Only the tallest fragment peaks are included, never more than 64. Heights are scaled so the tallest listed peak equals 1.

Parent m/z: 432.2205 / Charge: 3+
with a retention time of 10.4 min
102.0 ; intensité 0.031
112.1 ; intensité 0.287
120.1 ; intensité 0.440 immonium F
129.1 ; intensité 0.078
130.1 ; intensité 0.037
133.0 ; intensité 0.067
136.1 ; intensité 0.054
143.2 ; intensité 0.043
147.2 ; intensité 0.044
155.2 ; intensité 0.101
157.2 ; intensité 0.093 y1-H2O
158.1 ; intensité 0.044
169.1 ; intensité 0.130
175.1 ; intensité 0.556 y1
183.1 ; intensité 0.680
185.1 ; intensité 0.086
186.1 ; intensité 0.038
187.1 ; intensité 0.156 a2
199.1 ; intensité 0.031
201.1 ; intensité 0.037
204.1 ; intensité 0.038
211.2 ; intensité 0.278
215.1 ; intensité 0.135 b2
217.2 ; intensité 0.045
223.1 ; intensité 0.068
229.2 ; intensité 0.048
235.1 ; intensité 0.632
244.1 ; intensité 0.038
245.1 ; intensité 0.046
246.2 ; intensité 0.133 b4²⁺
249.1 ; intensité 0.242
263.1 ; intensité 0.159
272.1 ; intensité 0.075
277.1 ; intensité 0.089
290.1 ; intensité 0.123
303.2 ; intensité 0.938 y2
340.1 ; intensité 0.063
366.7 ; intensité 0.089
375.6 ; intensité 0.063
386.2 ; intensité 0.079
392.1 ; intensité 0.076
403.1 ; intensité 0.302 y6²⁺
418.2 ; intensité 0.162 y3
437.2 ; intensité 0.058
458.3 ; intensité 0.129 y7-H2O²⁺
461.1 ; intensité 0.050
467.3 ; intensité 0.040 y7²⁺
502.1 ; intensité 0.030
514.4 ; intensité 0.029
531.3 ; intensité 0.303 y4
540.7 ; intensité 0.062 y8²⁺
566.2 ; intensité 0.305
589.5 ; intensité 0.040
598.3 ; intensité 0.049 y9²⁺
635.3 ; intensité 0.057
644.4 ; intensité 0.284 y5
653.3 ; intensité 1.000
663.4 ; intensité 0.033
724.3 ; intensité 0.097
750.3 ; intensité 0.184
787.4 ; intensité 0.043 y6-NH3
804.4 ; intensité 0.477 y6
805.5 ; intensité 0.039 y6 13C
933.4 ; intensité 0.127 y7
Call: VDFEC[Carbamidomethyl]ILDKR
Confidence: very strong, 99%
Competing matches: nothing close
Formula: C56H91N15O18S; Calculated mass: 1293.6387 Da; Mass error: +0.7 ppm; Backbone bonds with an ion: 9 of 9; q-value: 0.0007; Stretches of unproven order: none

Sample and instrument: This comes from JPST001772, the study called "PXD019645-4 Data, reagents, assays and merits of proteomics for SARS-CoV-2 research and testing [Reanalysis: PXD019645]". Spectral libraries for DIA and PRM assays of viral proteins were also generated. Proteins were subjected to digestion with trypsin. The instrument was Orbitrap Fusion Lumos. The fragment scans are low resolution (about ±0.5 m/z).